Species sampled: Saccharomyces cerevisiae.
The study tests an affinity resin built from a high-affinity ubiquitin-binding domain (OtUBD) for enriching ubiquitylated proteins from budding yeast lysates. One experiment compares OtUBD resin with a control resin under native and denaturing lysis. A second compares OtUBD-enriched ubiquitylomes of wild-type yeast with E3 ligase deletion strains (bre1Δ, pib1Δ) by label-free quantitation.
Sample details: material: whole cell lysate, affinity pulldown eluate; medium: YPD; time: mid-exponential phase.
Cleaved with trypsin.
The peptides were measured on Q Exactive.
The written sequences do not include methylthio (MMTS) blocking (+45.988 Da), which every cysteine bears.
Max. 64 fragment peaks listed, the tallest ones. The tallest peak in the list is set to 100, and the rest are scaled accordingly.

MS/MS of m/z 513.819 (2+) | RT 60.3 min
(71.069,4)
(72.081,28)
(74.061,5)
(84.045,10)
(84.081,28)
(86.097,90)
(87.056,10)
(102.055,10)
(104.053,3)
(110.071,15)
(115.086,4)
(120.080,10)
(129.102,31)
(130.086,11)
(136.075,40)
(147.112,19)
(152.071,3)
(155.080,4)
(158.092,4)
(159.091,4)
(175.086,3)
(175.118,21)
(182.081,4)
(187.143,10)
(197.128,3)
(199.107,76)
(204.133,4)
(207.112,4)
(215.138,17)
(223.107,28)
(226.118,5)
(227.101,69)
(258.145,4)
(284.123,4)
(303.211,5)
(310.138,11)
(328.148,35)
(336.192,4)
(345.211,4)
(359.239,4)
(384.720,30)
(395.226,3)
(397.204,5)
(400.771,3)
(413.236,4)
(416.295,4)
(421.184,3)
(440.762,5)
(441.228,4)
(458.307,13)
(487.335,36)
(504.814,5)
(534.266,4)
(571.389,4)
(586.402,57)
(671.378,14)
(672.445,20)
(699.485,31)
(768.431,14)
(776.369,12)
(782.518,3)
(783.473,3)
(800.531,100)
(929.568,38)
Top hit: PETLVALRK
Certainty: near certain, 99%
Other contenders: none close
Modifications: none; Molecular formula: C46H83N13O13; Theoretical neutral mass: 1025.6233 Da; Cleavages seen: 8 of 8; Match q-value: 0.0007; From protein: Pyruvate kinase 1 (CDC19, P00549); Location: 34-42; Observed mass: 1025.623 Da; Cleavage: one end was not made by the enzyme; Order taken from the database: none
Annotation: 800.531 = y7; 86.097 = immonium L/I; 199.107 = a2; 227.101 = b2; 586.402 = y5; 929.568 = y8; 487.335 = y4; 328.148 = b3; 129.102 = y1-H2O; 699.485 = y6; 72.081 = immonium V; 84.081 = immonium K-NH3; 147.112 = y1; 215.138 = TL internal; 130.086 = y1-NH3; 310.138 = b3-H2O; 102.055 = immonium E; 84.045 = immonium E-H2O; 187.143 = TL-CO internal; 504.814 = prec-H2O²⁺; 303.211 = y2; 74.061 = immonium T; 440.762 = b8²⁺; 413.236 = a4; 416.295 = y3; 441.228 = b4; 782.518 = y7-H2O; 197.128 = TL-H2O internal; 400.771 = y7²⁺